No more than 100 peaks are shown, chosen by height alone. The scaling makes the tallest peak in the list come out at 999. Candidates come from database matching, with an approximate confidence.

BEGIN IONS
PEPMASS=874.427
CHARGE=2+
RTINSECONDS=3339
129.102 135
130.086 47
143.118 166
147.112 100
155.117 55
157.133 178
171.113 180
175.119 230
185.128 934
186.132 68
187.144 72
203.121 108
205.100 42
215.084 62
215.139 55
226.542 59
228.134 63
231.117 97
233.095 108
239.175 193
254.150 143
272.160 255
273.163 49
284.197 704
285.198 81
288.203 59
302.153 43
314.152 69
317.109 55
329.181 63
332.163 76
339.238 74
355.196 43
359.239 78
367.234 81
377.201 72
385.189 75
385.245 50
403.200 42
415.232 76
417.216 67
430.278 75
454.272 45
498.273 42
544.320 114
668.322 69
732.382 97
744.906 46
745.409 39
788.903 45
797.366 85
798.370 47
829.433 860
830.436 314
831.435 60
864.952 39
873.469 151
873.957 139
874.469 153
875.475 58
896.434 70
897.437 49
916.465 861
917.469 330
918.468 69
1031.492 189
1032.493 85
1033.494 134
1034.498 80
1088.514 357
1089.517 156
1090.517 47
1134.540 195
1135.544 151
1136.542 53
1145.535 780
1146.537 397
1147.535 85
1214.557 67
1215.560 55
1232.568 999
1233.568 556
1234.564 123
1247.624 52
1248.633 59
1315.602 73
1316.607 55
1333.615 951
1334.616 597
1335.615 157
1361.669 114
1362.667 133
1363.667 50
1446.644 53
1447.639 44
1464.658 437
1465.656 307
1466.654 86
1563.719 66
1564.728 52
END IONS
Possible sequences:
- IAVMTSGGDSPGMNAAIR, 99%
Molecular formula: C71H122N22O25S2
Calculated mass: 1746.8393 Da
Share of listed intensity explained: 77%
Cleavages seen: 15 of 17
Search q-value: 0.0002
Observed mass: 1746.839 Da
Interpreted peaks:
* 143.12 = int(AV-CO)
* 157.13 = a2
* 171.11 = int(AV)
* 175.12 = y1
* 185.13 = b2
* 186.13 = b2 M+1
* 203.12 = int(VM-CO)
* 205.10 = int(MT-CO)
* 215.08 = int(MT-H2O)
* 231.12 = int(VM)
* 233.10 = int(MT)
* 284.20 = b3
* 285.20 = b3 M+1
* 288.20 = y2
* 302.15 = int(AVM)
* 314.15 = int(VMT-H2O)
* 317.11 = int(SGGD)
* 332.16 = int(VMT)
* 359.24 = y3
* 403.20 = int(AVMT)
* 430.28 = y4
* 498.27 = b5-H2O
* 544.32 = y5
* 732.38 = y7
* 829.43 = y8
* 830.44 = y8 M+1
* 831.44 = y8 M+2
* 916.47 = y9
* 917.47 = y9 M+1
* 918.47 = y9 M+2
* 1031.49 = y10
* 1032.49 = y10 M+1
* 1088.51 = y11
* 1089.52 = y11 M+1
* 1090.52 = y11 M+2
* 1145.54 = y12
* 1146.54 = y12 M+1
* 1147.54 = y12 M+2
* 1214.56 = y13-H2O
* 1215.56 = y13-H2O M+1
* 1232.57 = y13
* 1233.57 = y13 M+1
* 1234.56 = y13 M+2
* 1315.60 = y14-H2O
* 1316.61 = y14-H2O M+1
* 1333.62 = y14
* 1334.62 = y14 M+1
* 1335.62 = y14 M+2
* 1446.64 = y15-H2O
* 1447.64 = y15-H2O M+1
* 1464.66 = y15
* 1465.66 = y15 M+1
* 1466.65 = y15 M+2
* 1563.72 = y16
* 1564.73 = y16 M+1

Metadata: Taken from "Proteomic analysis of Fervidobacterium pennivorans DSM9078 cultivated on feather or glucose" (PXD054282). The sample was prepared from Fervidobacterium pennivorans DSM 9078. Experimental condition: strain: DSM 9078; genome: CP003260. Peptides were generated by digestion with trypsin. Run on Orbitrap Exploris 480.